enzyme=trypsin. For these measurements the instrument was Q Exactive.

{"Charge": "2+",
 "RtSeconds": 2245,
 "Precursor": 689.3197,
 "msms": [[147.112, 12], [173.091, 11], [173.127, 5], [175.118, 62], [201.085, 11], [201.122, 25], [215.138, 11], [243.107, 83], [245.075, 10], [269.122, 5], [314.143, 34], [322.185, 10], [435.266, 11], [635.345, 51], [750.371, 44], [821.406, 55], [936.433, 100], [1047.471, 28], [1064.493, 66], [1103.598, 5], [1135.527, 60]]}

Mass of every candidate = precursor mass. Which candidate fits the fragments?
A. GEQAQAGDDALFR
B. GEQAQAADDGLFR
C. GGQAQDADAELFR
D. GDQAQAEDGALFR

C - GGQAQDADAELFR. Totals of matched b and y ions: 3 for A, 3 for B, 11 for C and 3 for D.

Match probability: 0.90
Peaks accounted for:
y(8) 936.433
b(3) 243.107
y(9) 1064.493
y(1) 175.118
y(10) 1135.527
y(7) 821.406
y(5) 635.345
y(6) 750.371
b(4) 314.143
y(9)-NH3 1047.471
int(AE-CO) 173.091
y(3) 435.266
int(AE) 201.085
y(2) 322.185